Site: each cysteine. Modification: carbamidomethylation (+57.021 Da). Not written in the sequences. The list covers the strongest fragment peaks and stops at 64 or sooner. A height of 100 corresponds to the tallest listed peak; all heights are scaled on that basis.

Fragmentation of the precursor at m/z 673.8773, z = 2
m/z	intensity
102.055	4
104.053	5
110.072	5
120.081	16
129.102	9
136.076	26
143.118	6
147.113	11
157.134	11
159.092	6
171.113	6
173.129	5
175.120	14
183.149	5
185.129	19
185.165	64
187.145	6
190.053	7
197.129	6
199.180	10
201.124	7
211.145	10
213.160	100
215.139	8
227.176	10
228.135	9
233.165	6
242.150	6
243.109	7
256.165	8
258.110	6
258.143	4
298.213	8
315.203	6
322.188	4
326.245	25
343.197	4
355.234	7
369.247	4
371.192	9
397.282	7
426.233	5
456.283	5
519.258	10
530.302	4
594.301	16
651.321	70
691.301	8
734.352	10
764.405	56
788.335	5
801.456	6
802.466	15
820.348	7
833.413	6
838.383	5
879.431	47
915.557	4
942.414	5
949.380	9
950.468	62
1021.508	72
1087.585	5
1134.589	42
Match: VLLAADLGGTNFR, 0.99
Monoisotopic mass: 1345.7354 Da
Mass error: +3.4 ppm
Matched intensity: 72%
Cleavages seen: 9 of 12
What each peak is: imm F 120.081, internal-LG-CO 143.118, internal-LA-CO 157.134, internal-LG 171.113, y1 175.120, internal-LA 185.129, a2 185.165, internal-LL-CO 199.180, b2 213.160, internal-LL 227.176, internal-LGG 228.135, internal-LAA 256.165, internal-AAD 258.110, internal-LLA 298.213, y2 322.188, b3 326.245, internal-LLAA 369.247, internal-LAAD 371.192, b4 397.282, y5 594.301, y6 651.321, y7 764.405, y8 879.431, y9 950.468, y10 1021.508, y11 1134.589

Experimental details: Digested with trypsin. Fragmentation type: HCD.